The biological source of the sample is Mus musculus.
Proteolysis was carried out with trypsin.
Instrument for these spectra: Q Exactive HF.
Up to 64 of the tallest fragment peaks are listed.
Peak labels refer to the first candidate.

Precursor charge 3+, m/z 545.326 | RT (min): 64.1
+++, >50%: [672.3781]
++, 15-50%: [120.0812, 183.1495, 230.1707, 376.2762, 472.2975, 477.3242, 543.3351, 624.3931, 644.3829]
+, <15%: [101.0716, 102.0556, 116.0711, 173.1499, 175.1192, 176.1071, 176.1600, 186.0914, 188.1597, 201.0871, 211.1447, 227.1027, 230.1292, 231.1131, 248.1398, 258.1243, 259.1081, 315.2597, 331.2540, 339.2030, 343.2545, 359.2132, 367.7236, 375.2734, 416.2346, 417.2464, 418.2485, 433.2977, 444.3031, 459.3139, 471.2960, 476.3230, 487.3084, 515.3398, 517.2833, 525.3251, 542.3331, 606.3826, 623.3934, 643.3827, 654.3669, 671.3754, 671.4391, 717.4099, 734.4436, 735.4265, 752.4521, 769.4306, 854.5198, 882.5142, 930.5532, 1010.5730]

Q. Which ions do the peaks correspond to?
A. 376.2762 is y1, 477.3242 is y2, 624.3931 is y3, 752.4521 is y4, 343.2545 is b1, 472.2975 is b2, 543.3351 is b3, 672.3781 is b4, 769.4306 is b5, 882.5142 is b6, 1010.5730 is b7, 459.3139 is y2-H2O, 606.3826 is y3-H2O, 734.4436 is y4-H2O, 735.4265 is y4-NH3, 367.7236 is y4-H2O^2+, 525.3251 is b3-H2O, 654.3669 is b4-H2O, 315.2597 is a1, 444.3031 is a2, 515.3398 is a3, 644.3829 is a4, 854.5198 is a6, 183.1495 is int(PI-CO), 201.0871 is int(EA), 211.1447 is int(PI), 227.1027 is int(EP), 339.2030 is int(PIQ), 101.0716 is imm(Q), 102.0556 is imm(E), 120.0812 is imm(F), 230.1707 is cleaved tag

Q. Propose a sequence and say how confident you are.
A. (tmt)-IEAEPIQFTK(tmt) (0.99)

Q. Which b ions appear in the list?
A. b1, b2, b3, b4, b5, b6 and b7.